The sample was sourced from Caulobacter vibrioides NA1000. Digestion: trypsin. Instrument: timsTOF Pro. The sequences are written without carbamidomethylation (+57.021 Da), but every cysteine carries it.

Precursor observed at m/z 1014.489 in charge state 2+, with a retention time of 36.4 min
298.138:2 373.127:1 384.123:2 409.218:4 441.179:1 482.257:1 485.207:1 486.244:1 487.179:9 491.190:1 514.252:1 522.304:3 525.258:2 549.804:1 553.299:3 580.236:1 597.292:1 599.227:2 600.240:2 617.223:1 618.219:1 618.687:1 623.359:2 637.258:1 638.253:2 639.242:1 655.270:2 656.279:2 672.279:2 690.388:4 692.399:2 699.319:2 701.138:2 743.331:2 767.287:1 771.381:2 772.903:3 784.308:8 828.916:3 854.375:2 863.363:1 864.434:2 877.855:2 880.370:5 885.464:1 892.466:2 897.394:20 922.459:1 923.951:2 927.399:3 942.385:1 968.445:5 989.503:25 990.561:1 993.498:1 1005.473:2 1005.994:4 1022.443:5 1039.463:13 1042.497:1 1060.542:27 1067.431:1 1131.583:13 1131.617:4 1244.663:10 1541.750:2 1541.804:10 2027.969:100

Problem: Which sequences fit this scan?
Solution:
- NADADPAEIAAPSDPALYAR, probability 0.99

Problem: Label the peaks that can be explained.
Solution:
| m/z | ion |
|---|---|
| 298.138 | internal PAE |
| 409.218 | y3 |
| 482.257 | internal PAEIA |
| 487.179 | b5 |
| 522.304 | y4 |
| 553.299 | internal PAEIAA |
| 637.258 | b7-H2O |
| 655.270 | b7 |
| 690.388 | y6 |
| 767.287 | b8-NH3 |
| 784.308 | b8 |
| 828.916 | y16(2+) |
| 864.434 | y17(2+) |
| 880.370 | b9-NH3 |
| 892.466 | y8 |
| 897.394 | b9 |
| 968.445 | b10 |
| 989.503 | y9 |
| 1005.473 | precursor-H2O(2+) |
| 1022.443 | b11-NH3 |
| 1039.463 | b11 |
| 1060.542 | y10 |
| 1131.583 | y11 |
| 1244.663 | y12 |
| 1541.804 | y15 |
| 2027.969 | precursor |